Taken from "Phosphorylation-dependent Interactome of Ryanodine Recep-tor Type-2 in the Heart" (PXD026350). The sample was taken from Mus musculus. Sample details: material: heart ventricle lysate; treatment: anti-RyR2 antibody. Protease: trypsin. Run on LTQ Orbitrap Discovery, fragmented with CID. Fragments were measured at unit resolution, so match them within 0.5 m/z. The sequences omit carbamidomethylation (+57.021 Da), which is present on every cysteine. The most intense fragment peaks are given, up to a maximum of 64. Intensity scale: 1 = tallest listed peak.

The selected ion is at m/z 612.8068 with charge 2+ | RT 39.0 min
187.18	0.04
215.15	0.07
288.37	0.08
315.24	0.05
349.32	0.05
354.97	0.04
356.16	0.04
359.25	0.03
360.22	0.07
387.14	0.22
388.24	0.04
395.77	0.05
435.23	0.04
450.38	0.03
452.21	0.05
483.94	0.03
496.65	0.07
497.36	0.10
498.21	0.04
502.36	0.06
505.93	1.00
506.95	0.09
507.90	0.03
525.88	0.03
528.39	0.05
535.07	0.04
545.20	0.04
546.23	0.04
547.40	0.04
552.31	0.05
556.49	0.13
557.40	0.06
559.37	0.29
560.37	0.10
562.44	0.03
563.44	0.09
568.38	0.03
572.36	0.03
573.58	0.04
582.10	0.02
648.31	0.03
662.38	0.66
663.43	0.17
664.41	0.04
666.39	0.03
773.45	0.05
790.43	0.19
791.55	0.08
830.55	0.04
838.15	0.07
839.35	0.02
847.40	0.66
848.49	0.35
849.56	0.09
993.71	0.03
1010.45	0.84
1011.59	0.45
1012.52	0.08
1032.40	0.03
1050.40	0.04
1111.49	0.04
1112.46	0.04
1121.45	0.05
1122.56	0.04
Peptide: TYLQGVCVER
Conf.: low, 50%
Lower-ranked matches: TLYQGVCVER, very low, 10%; AFSEKCNLQK, very low, 10%
Measured neutral mass: 1223.599 Da
Peak labels, assuming the first: 662.38 -> y5+ | 847.40 -> y7+ | 848.49 -> y7+ M+1 | 663.43 -> y5+ M+1 | 563.44 -> y4+ or b5+ | 1050.40 -> b9+ | 1032.40 -> b9-H2O+